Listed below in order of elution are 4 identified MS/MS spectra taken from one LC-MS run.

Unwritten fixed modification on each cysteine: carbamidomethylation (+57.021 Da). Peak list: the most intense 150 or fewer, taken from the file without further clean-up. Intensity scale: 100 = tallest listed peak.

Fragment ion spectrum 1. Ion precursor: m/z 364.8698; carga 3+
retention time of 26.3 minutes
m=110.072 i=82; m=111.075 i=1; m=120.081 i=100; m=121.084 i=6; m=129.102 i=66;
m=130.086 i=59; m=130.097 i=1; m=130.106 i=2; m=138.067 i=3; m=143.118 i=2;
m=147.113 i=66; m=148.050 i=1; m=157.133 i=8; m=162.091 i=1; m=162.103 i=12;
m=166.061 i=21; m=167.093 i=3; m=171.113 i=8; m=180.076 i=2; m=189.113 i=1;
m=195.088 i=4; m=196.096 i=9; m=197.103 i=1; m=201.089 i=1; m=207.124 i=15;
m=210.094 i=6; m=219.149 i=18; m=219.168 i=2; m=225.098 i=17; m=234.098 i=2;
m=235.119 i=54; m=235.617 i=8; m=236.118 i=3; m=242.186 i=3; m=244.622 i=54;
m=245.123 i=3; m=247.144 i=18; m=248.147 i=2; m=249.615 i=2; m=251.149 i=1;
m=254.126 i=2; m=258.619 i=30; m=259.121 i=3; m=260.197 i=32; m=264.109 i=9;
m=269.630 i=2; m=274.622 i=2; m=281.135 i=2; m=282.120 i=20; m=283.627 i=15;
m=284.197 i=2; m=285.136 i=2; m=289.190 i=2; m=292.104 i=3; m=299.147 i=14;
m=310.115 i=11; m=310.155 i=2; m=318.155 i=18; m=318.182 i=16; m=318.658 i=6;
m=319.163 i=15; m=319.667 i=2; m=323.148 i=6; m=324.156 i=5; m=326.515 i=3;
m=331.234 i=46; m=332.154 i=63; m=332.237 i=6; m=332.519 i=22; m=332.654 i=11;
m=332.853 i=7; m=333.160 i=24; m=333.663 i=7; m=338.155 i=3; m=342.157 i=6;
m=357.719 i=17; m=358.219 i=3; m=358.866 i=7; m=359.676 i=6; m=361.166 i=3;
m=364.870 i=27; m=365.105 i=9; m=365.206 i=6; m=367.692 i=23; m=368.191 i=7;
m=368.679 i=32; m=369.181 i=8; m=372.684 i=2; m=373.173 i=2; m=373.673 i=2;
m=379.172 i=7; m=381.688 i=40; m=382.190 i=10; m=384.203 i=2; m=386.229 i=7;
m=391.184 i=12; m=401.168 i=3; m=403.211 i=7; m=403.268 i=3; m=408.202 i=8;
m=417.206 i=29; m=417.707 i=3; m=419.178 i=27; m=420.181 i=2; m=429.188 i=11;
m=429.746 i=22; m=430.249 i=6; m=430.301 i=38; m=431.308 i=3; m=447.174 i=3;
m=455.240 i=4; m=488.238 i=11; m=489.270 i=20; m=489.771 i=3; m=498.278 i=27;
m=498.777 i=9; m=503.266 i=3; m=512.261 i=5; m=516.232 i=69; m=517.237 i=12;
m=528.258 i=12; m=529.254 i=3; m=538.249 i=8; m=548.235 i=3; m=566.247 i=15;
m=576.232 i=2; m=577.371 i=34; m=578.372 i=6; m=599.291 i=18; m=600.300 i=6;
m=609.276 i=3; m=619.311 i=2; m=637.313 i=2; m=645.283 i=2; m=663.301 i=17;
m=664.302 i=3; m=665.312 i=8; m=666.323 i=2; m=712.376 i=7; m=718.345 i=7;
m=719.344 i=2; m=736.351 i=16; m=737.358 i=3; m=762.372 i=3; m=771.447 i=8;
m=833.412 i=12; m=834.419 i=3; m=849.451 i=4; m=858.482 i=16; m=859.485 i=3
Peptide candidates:
  PHSGHFVALK (99%)
Precursor neutral mass: 1091.588 Da
Residues whose order the peaks leave open: none
Fragment assignments: Imm-F 120.08 | Imm-H 110.07 | b5 516.23 | y1-18 129.10 | y1 147.11 | b6^2 332.15 | y1-17 130.09 | b2 235.12 | y3 331.23 | b7^2 381.69 | y4 430.30 | y5 577.37 | y2 260.20 | b5^2 258.62 | b8^2 417.21 | int(HSGH) 419.18 | y9^2 498.28 | parent^3 364.87 | y9^3 332.52 | y8^2 429.75 | y9-18^2 489.27 | int(HSG) 282.12 | int(FV-28) 219.15 | int(FV) 247.14 | int(HS) 225.10 | y6^2 357.72 | b6 663.30 | int(FVA) 318.18 | y8 858.48 | a2 207.12 | b5 M+1 517.24 | b8 833.41 | b6^2 M+1 332.65 | int(SGHF) 429.19 | a5 488.24 | b7^2 M+1 382.19 | int(HSG-18) 264.11 | y9^2 M+1 498.78 | y7 771.45 | b8-18^2 408.20 | int(VA) 171.11 | y9^3 M+1 332.85 | b4 379.17 | y7^2 386.23 | parent-18^3 358.87 | parent^3 M+1 365.21 | Imm-F M+1 121.08 | b6-18^2 323.15 | y5 M+1 578.37 | y3 M+1 332.24 | y8^2 M+1 430.25 | int(GHF) 342.16 | int(HFVA) 455.24 | int(GH) 195.09 | y9-18^2 M+1 489.77 | b8^2 M+1 417.71 | y2-18 242.19 | b7 762.37 | int(GH-28) 167.09 | y6^2 M+1 358.22 | b6 M+1 664.30 | b4-18 361.17 | y8 M+1 859.49 | b5^2 M+1 259.12 | b8 M+1 834.42 | y4 M+1 431.31 | b7-18^2 372.68 | y5^2 289.19 | int(VA-28) 143.12 | y1-18 M+1 130.11 | int(HFV) 384.20 | int(VAL) 284.20 | int(FV) M+1 248.15 | int(HSGH) M+1 420.18 | b5-18^2 249.62 | int(HF) 285.14 | Imm-H M+1 111.08 | int(HS-28) 197.10

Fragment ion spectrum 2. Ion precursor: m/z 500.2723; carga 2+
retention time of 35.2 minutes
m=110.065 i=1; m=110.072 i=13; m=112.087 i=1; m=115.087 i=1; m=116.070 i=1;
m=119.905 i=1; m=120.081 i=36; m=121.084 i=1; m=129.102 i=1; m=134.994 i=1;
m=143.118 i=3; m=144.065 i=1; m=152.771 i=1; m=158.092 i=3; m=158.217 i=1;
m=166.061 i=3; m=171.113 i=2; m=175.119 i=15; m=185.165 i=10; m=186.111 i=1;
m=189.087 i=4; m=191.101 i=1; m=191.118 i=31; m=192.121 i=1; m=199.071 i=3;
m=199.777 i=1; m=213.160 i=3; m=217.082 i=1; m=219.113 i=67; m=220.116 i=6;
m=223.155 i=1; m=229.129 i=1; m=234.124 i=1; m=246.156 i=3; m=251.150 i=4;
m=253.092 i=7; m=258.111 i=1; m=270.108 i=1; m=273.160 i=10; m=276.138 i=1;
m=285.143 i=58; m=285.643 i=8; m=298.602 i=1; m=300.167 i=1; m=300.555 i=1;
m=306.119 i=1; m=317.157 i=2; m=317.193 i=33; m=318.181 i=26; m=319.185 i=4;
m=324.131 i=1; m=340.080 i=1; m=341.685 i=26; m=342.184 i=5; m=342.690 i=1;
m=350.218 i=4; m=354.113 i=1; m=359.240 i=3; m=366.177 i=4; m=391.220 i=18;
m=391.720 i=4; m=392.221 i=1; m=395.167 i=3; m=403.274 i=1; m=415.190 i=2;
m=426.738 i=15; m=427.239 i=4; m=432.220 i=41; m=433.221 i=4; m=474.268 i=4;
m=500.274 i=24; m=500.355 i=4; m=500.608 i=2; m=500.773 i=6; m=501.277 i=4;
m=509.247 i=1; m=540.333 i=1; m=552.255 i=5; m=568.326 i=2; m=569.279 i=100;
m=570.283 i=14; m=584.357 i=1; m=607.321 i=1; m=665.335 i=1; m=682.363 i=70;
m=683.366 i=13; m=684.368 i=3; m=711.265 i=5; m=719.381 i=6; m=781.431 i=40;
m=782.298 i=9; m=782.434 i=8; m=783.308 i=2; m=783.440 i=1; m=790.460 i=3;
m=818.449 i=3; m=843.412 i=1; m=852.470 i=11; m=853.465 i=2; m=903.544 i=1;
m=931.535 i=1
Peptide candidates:
  FAVIHDAAR (99%)
Precursor neutral mass: 998.530 Da
Residues whose order the peaks leave open: none
Fragment assignments: y5 569.28 | y6 682.36 | b2 219.11 | y5^2 285.14 | y4 432.22 | y7 781.43 | Imm-F 120.08 | y3 317.19 | a2 191.12 | y6^2 341.69 | b3 318.18 | parent^2 500.27 | y7^2 391.22 | y8^2 426.74 | y1 175.12 | y5 M+1 570.28 | y6 M+1 683.37 | Imm-H 110.07 | y8 852.47 | int(VI-28) 185.17 | y7 M+1 782.43 | y5^2 M+1 285.64 | int(HD) 253.09 | parent^2 M+1 500.77 | b2 M+1 220.12 | y5-17 552.26 | y6^2 M+1 342.18 | int(IH) 251.15 | b3 M+1 319.19 | y8^2 M+1 427.24 | y7^2 M+1 391.72 | parent^2 M+2 501.28 | int(IHD) 366.18 | int(VIH) 350.22 | y4 M+1 433.22 | y2 246.16 | int(AV-28) 143.12 | y1-17 158.09 | y6 M+2 684.37 | int(HDAA) 395.17 | int(VI) 213.16 | y4-17 415.19 | int(AV) 171.11 | b5 568.33 | int(IH-28) 223.16 | int(HDA) 324.13 | b6-18 665.34 | y7 M+2 783.44 | a5 540.33 | y7^2 M+2 392.22 | b3-18 300.17 | y5-18^2 276.14 | a2 M+1 192.12 | Imm-F M+1 121.08 | Imm-R-17 112.09 | y6^2 M+2 342.69 | int(DAA) 258.11 | y2-17 229.13

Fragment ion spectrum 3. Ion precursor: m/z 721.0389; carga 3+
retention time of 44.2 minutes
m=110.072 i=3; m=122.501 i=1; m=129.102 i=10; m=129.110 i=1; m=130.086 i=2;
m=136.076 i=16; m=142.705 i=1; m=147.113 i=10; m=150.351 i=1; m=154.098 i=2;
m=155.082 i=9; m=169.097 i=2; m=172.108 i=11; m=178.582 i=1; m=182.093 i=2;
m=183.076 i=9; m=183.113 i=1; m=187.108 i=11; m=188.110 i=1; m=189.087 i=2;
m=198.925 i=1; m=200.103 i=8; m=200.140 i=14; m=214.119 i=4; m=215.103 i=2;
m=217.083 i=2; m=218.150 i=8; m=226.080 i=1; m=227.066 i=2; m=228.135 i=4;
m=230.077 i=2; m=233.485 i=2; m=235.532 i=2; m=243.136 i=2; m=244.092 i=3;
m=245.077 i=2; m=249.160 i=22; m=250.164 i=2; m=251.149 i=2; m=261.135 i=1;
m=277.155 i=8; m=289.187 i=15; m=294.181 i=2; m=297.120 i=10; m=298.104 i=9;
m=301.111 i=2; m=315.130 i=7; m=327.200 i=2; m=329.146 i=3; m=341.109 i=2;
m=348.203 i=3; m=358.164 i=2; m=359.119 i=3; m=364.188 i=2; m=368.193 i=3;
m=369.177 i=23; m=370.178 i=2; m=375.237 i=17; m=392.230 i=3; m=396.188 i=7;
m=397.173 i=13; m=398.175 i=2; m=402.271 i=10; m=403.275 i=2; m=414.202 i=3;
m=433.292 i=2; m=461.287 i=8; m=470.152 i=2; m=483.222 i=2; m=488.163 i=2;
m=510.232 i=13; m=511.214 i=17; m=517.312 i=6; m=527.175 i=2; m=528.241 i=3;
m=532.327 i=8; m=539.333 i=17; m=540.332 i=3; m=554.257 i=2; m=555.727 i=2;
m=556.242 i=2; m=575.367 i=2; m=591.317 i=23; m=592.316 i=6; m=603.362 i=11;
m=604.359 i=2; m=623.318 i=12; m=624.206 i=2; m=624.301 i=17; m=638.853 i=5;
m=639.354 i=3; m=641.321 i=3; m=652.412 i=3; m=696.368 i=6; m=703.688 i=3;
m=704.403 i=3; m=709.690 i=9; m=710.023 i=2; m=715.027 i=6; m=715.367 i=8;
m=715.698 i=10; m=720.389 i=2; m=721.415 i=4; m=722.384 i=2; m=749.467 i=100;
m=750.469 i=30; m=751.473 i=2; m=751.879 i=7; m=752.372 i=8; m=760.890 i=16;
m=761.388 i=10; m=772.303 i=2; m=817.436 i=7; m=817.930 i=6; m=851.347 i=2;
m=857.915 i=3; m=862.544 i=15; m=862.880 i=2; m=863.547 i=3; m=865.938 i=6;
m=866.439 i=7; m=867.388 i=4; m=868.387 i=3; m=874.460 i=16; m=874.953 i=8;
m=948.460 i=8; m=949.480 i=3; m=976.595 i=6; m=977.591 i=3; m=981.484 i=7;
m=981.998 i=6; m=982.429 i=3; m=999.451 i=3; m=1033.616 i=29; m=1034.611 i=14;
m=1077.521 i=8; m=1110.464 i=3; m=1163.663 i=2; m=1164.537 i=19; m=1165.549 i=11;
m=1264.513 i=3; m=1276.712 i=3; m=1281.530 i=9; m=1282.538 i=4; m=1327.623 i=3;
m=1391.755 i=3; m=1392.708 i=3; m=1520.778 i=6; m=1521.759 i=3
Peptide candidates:
  QADVNIEDNEGNLPLHLAAK (90%)
Precursor neutral mass: 2160.095 Da
Residues whose order the peaks leave open: Q1-A2
Fragment assignments: y7 749.47 | y7 M+1 750.47 | y10 1033.62 | y5 539.33 | b5-17 511.21 | b6-17 624.30 | y7^2 375.24 | y14^2 760.89 | y16^2 874.46 | y8 862.54 | y3 289.19 | y2-18 200.14 | y10 M+1 1034.61 | b4-17 397.17 | b5-18 510.23 | b6-18 623.32 | int(DV-28) 187.11 | a2 172.11 | int(PLHLAA) 603.36 | y4 402.27 | y1 147.11 | parent-18^3 M+2 715.70 | b3-18 297.12 | y14^2 M+1 761.39 | y1-18 129.10 | b12-18 1281.53 | b2-17 183.08 | b3-17 298.10 | int(PLHLA) 532.33 | y2 218.15 | parent-18^3 M+1 715.37 | b2 200.10 | int(LPLH) 461.29 | b3 315.13 | y16-17^2 M+1 866.44 | y14-18^2 751.88 | y15^2 817.44 | b4-18 396.19 | y13^2 696.37 | y10^2 517.31 | y14 1520.78 | y9 976.60 | y16-17^2 865.94 | parent-18^3 715.03 | y12^2 638.85 | int(NI) 228.14 | int(VN) 214.12 | b8-18 867.39 | b12-18 M+1 1282.54 | int(DVN) 329.15 | b6 641.32 | y9 M+1 977.59 | y6 652.41 | y12^2 M+1 639.35 | int(NE) 244.09 | int(EDN) 359.12 | b10-18 1110.46 | b8-18 M+1 868.39 | y8 M+1 863.55 | Imm-H 110.07 | b5 528.24 | int(PLH) 348.20 | b9 999.45 | y5 M+1 540.33 | y12 1276.71 | b4 414.20 | y7 M+2 751.47 | y1-17 130.09 | int(EDN-18) 341.11 | b4-17 M+1 398.18 | int(LH) 251.15 | int(EDNE) 488.16 | b2-18 182.09 | int(DN) 230.08 | int(VNI) 327.20 | y4 M+1 403.28 | int(PLHLAA) M+1 604.36 | int(DV) 215.10 | int(ED-18) 227.07 | int(IED) 358.16 | int(ED-28) 217.08 | int(ED) 245.08 | int(IE) 243.14 | int(DV-28) M+1 188.11

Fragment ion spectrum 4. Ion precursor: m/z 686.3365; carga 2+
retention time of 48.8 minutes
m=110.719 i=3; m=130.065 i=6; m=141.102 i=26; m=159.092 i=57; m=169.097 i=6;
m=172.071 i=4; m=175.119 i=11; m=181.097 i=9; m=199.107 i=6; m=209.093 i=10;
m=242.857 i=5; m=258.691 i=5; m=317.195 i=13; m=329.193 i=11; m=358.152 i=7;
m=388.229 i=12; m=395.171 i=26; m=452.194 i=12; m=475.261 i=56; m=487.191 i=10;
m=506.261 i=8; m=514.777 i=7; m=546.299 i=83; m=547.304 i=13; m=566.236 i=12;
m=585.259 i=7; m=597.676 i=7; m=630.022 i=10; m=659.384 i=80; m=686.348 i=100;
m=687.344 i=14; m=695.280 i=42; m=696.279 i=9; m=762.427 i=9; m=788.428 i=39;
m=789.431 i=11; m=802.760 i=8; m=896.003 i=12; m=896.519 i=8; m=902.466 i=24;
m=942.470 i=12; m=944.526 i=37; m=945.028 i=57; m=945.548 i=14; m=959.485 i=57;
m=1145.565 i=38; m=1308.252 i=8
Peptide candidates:
  EPWGNELASAAAR (99%)
Precursor neutral mass: 1370.658 Da
Residues whose order the peaks leave open: E1-P2
Fragment assignments: y6 546.30 | y7 659.38 | Imm-W 159.09 | y10 959.49 | y5 475.26 | b6-18 695.28 | y8 788.43 | y11 1145.57 | b3-18 395.17 | y9 902.47 | y6 M+1 547.30 | y3 317.20 | b4-18 452.19 | y10-17 942.47 | y4 388.23 | b5-18 566.24 | y8 M+1 789.43 | y1 175.12 | int(WGNE) 487.19 | b2-18 209.09 | b6-18 M+1 696.28 | int(WGN) 358.15 | a2 199.11 | int(GN) 172.07

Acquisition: The origin of the sample is Homo sapiens. The method of fragmentation was HCD.